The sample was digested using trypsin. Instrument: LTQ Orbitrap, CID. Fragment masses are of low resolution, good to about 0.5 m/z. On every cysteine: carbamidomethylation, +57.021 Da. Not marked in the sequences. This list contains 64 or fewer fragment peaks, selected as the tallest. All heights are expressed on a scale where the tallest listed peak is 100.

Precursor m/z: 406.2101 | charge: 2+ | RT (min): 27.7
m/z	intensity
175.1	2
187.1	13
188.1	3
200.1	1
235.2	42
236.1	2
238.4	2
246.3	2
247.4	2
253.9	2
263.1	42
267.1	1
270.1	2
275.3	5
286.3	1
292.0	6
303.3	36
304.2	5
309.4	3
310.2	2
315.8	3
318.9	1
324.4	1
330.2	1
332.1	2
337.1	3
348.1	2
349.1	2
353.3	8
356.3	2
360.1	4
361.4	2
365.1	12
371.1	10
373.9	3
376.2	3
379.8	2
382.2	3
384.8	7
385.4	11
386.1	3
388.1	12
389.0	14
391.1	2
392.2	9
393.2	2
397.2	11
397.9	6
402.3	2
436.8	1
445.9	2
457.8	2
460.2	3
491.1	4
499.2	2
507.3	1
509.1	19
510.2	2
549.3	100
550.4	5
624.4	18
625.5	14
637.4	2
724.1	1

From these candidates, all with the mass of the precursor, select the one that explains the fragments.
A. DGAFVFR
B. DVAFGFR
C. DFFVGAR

C, i.e. DFFVGAR. A count of matched b and y ions gives 4 for A, 4 for B and 10 for C.

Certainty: very high, 99%
Fragment annotation: 175.1: y1, 235.2: a2, 246.3: y2, 263.1: b2, 303.3: y3, 382.2: a3, 392.2: b3-H2O, 393.2: b3-H2O M+1, 397.2: parent-H2O++, 402.3: y4, 509.1: b4, 510.2: b4 M+1, 549.3: y5, 550.4: y5 M+1